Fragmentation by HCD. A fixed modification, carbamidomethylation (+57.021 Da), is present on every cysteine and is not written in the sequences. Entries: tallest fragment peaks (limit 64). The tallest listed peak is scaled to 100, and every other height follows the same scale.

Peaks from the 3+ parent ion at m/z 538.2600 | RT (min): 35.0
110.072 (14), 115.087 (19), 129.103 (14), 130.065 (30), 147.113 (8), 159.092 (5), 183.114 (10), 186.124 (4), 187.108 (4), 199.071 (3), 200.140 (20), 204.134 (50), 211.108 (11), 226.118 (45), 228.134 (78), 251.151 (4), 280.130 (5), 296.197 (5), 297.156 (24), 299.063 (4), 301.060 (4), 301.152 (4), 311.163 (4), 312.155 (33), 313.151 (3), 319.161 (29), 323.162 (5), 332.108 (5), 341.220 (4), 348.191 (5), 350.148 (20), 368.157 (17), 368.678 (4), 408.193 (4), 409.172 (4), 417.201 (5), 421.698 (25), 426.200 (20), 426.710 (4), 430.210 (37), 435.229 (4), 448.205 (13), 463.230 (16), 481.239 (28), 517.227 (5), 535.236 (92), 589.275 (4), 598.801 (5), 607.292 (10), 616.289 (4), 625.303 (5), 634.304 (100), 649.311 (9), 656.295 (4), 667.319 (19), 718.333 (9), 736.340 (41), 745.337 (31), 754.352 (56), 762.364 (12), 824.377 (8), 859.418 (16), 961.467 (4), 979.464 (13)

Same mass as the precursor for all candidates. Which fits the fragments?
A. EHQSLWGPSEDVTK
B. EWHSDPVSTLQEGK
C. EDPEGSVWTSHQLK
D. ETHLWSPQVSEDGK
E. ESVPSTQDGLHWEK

Answer: D
How many b and y ions does each candidate match? 1 for A, 3 for B, 1 for C, 15 for D and 2 for E.

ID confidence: high
Fragment matches: y6+ = 634.304 | y5+ = 535.236 | int(QV) = 228.134 | b6+ = 754.352 | y2+ = 204.134 | int(PQ) = 226.118 | b6-H2O+ = 736.340 | y8++ = 430.210 | y7-NH3+ = 745.337 | y3+ = 319.161 | b4+ = 481.239 | y8-NH3++ = 421.698 | b7++ = 426.200 | int(QV-CO) = 200.140 | b3-H2O+ = 350.148 | b5+ = 667.319 | b3+ = 368.157 | y8+ = 859.418 | b4-H2O+ = 463.230 | y1-H2O+ = 129.103 | Imm-H = 110.072 | y4+ = 448.205 | b8+ = 979.464 | y7+ = 762.364 | b5-H2O+ = 649.311 | y1+ = 147.113 | Imm-W = 159.092 | y5-H2O+ = 517.227 | b7-H2O++ = 417.201 | int(SED) = 332.108 | int(HL) = 251.151 | y2-NH3+ = 187.108 | y6-H2O+ = 616.289 | b6-H2O++ = 368.678 | y3-H2O+ = 301.152 | y2-H2O+ = 186.124 | int(SPQ) = 313.151